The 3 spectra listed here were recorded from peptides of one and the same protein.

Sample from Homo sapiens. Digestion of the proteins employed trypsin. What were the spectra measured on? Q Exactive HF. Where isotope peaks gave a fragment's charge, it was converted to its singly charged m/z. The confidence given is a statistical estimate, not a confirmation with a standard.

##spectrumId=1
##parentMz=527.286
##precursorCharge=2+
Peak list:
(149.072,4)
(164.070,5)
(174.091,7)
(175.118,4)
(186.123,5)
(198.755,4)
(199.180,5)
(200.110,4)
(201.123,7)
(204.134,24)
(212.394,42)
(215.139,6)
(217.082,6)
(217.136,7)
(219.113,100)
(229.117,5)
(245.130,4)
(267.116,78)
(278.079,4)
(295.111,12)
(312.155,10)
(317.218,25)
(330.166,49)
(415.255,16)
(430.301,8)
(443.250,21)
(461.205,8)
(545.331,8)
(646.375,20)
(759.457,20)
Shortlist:
1. YMITDIIGK (99%)
Peak identities: 204.134 y(2), 317.218 y(3), 430.301 y(4), 545.331 y(5), 646.375 y(6), 759.457 y(7), 295.111 b(2), 186.123 y(2)-H2O, 267.116 a(2), 312.155 internal-ITD-H2O, 330.166 internal-ITD, 443.250 internal-ITDI, 461.205 internal-MITD

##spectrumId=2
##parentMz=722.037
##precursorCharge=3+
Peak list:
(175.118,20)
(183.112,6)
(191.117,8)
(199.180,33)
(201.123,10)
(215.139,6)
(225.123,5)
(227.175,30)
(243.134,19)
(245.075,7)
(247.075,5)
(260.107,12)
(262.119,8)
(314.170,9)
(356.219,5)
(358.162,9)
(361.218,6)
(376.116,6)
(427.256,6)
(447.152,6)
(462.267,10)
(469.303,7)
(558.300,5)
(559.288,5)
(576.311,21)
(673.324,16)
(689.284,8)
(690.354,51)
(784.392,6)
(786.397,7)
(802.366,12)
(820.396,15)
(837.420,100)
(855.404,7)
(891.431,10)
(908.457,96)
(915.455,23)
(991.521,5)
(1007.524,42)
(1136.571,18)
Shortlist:
1. LLLEAMDELEVAFNNTSVR (99%)
Peak identities: 175.118 y(1), 361.218 y(3), 462.267 y(4), 576.311 y(5), 690.354 y(6), 837.420 y(7), 908.457 y(8), 1007.524 y(9), 1136.571 y(10), 227.175 b(2), 469.303 b(4), 915.455 b(8), 558.300 y(5)-H2O, 559.288 y(5)-NH3, 673.324 y(6)-NH3, 820.396 y(7)-NH3, 891.431 y(8)-NH3, 199.180 a(2), 215.139 internal-LE-CO, 225.123 internal-LE-H2O, 243.134 internal-LE, 245.075 internal-DE, 247.075 internal-MD, 262.119 internal-FN, 314.170 internal-LEA, 356.219 internal-LLE, 358.162 internal-DEL, 376.116 internal-MDE, 427.256 internal-LLEA, 447.152 internal-EAMD

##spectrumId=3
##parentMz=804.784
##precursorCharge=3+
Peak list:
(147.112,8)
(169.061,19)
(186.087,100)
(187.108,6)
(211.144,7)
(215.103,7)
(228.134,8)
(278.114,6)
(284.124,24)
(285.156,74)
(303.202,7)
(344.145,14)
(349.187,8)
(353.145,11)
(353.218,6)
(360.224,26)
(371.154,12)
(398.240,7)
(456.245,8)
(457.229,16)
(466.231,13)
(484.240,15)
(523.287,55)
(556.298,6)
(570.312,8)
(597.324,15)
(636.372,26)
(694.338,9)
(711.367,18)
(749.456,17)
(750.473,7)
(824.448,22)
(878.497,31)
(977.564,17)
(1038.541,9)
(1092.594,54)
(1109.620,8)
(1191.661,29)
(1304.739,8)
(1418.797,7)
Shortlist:
1. GQVLPADSLLNLVDVELIYGGVK (99%)
Peak identities: 147.112 y(1), 303.202 y(3), 360.224 y(4), 523.287 y(5), 636.372 y(6), 749.456 y(7), 878.497 y(8), 977.564 y(9), 1092.594 y(10), 1191.661 y(11), 1304.739 y(12), 1418.797 y(13), 186.087 b(2), 285.156 b(3), 398.240 b(4), 169.061 b(2)-NH3, 187.108 internal-VD-CO, 211.144 internal-LP, 215.103 internal-VD, 228.134 internal-QV, 278.114 internal-YGG, 284.124 internal-PAD, 344.145 internal-DVE, 371.154 internal-PADS, 457.229 internal-DVEL, 484.240 internal-PADSL, 597.324 internal-PADSLL

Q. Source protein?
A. Acetyl-CoA carboxylase 2 (ACACB, O00763).